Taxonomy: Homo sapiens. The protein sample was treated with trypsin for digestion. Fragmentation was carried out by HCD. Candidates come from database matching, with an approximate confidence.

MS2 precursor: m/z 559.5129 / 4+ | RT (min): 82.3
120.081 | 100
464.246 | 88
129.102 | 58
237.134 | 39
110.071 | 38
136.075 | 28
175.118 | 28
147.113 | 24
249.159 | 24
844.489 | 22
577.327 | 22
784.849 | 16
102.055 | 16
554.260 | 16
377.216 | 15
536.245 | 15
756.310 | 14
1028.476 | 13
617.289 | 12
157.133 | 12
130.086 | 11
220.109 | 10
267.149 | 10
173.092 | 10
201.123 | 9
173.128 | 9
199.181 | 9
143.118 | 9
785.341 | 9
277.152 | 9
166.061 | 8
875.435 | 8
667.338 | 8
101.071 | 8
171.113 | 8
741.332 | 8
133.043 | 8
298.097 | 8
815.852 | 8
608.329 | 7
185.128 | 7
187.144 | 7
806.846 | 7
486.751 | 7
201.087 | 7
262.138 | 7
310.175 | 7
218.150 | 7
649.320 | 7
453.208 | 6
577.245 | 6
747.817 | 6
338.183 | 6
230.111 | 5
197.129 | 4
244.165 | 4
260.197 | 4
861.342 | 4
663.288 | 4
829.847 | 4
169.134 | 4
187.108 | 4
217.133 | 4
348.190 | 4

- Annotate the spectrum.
  175.118 -> y1, 377.216 -> y3, 464.246 -> y4, 577.327 -> y5, 1028.476 -> y9, 663.288 -> y11²⁺, 741.332 -> y13²⁺, 784.849 -> y14²⁺, 237.134 -> b2, 338.183 -> b3, 453.208 -> b4, 554.260 -> b5, 667.338 -> b6, 756.310 -> b14²⁺, 829.847 -> b15²⁺, 536.245 -> b5-H2O, 649.320 -> b6-H2O, 173.128 -> internal LS-CO, 201.123 -> internal LS, 298.097 -> internal C[+57.0215]H, 348.190 -> internal FIS, 110.071 -> Imm-H, 120.081 -> Imm-F, 133.043 -> Imm-C(cam)

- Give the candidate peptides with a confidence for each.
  {"VHTDTLSGVC[+57.0215]HSC[+57.0215]GFISTTR": 0.99}